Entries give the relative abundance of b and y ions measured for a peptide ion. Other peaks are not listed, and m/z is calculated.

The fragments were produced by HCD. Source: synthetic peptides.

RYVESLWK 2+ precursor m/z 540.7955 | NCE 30
147.113 41 y1
333.192 31 y2
419.240 1 b3
446.276 3 y3
467.743 3 b7^2+
533.308 6 y4
548.283 10 b4
635.315 19 b5
662.351 1 y5
748.399 100 b6
761.419 1 y6
924.483 2 y7
934.478 47 b7

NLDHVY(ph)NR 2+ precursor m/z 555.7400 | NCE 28
175.119 23 y1
228.134 17 b2
384.663 88 y5^2+
442.177 100 y6^2+
498.719 50 y7^2+
532.192 62 y3
631.260 67 y4
768.319 63 y5
883.346 100 y6

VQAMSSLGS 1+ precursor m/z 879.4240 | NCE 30
228.134 48 b2
299.171 100 b3
363.187 6 y4
430.212 10 b4
450.219 9 y5
517.244 7 b5
581.260 4 y6
652.297 5 y7

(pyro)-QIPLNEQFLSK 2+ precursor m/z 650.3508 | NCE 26
147.113 2 y1
234.145 4 y2
322.176 4 b3
347.229 2 y3
494.297 2 y4
538.293 100 y9^2+
622.356 3 y5
678.346 1 b6
751.398 5 y6
865.441 13 y7
978.525 4 y8
1075.578 3 y9

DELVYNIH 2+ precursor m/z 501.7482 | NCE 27
156.077 32 y1
245.077 100 b2
269.161 17 y2
358.161 37 b3
379.713 3 y6^2+
383.204 11 y3
457.229 3 b4
546.267 72 y4
645.336 54 y5
758.420 33 y6

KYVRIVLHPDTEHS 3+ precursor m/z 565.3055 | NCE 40
106.050 7 y1
243.109 100 y2
274.171 4 b4^2+
292.166 3 b2
330.713 7 b5^2+
343.143 31 y6^2+
372.151 12 y3
380.247 13 b6^2+
391.234 2 b3
411.672 6 y7^2+
436.789 5 b7^2+
473.199 25 y4
505.319 41 b8^2+
547.335 23 b4
553.845 3 b9^2+
588.226 29 y5
611.359 27 b10^2+
660.419 12 b5
661.883 6 b11^2+
685.279 64 y6
701.875 2 y12^2+
726.404 10 b12^2+
759.488 37 b6
783.407 4 y13^2+
822.338 4 y7
872.572 79 b7
1009.631 49 b8

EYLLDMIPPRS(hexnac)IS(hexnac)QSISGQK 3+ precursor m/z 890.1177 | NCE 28
293.113 25 b2
406.197 15 b3
419.225 6 y4
519.281 2 b4
634.308 3 b5
765.349 12 b6
878.433 7 b7
895.960 51 y13^2+
952.502 6 y14^2+
1018.022 6 y15^2+
1075.536 17 y16^2+
1132.078 100 y17^2+
1188.620 3 y18^2+

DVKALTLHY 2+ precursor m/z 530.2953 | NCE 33
182.081 13 y1
215.103 16 b2
319.140 100 y2
343.198 6 b3
414.235 20 b4
423.248 100 y7^2+
432.224 10 y3
439.758 25 b8^2+
472.782 31 y8^2+
533.272 13 y4
628.366 5 b6
646.356 19 y5
717.393 48 y6
741.451 12 b7
845.488 21 y7
878.509 1 b8

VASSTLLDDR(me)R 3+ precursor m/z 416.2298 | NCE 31
171.113 17 b2
173.121 11 y2^2+
175.119 9 y1
230.635 15 y3^2+
288.148 2 y4^2+
344.690 3 y5^2+
345.236 18 y2
401.233 7 y6^2+
451.756 12 y7^2+
460.263 6 y3
495.272 15 y8^2+
538.788 100 y9^2+
574.307 83 y10^2+
688.374 2 y5

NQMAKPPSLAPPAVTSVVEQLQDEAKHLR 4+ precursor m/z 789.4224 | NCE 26
175.119 2 y1
243.109 13 b2
374.149 3 b3
425.262 2 y3
445.186 3 b4
484.255 3 b9^2+
519.774 5 b10^2+
568.300 2 b11^2+
573.281 1 b5
670.334 1 b6
674.032 4 y18^3+
706.383 100 y19^3+
733.392 3 y12^2+
782.926 1 y13^2+
826.442 3 y14^2+
854.419 2 b8
861.469 9 y24^3+
868.464 2 y7
876.966 5 y15^2+
904.168 1 y25^3+
926.500 3 y16^2+
927.847 2 y26^3+
962.018 2 y17^2+
967.503 3 b9
971.527 6 y27^3+
996.522 2 y8
1010.545 25 y18^2+
1038.540 23 b10
1059.071 27 y19^2+
1094.590 2 y20^2+
1291.700 1 y24^2+

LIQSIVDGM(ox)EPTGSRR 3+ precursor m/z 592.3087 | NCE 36
175.119 31 y1
227.175 24 b2
331.220 3 y2
337.191 32 y6^2+
355.234 4 b3
401.712 4 y7^2+
503.740 100 y9^2+
561.254 27 y10^2+
576.321 3 y5
610.788 31 y11^2+
667.330 18 y12^2+
673.374 22 y6
710.846 42 y13^2+
774.875 27 y14^2+
802.417 4 y7
831.417 4 y15^2+

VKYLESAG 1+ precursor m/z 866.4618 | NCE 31
228.171 100 b2
234.108 38 y3
363.151 30 y4
391.234 99 b3
504.318 31 b4
633.361 62 b5
639.298 21 y6
720.393 61 b6
767.393 21 y7
791.430 41 b7

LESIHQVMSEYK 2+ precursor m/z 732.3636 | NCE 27
147.113 26 y1
243.134 29 b2
310.176 69 y2
330.166 32 b3
439.219 7 y3
443.250 2 b4
469.742 1 b8^2+
511.242 68 y8^2+
513.258 1 b9^2+
526.251 24 y4
567.784 18 y9^2+
577.779 2 b10^2+
580.309 29 b5
611.300 100 y10^2+
657.291 27 y5
659.311 1 b11^2+
675.822 33 y11^2+
708.367 25 b6
756.360 35 y6
807.436 27 b7
884.418 57 y7
938.476 18 b8
1021.477 89 y8
1025.508 7 b9
1134.561 7 y9
1154.551 40 b10
1221.593 33 y10
1317.614 17 b11
1350.636 4 y11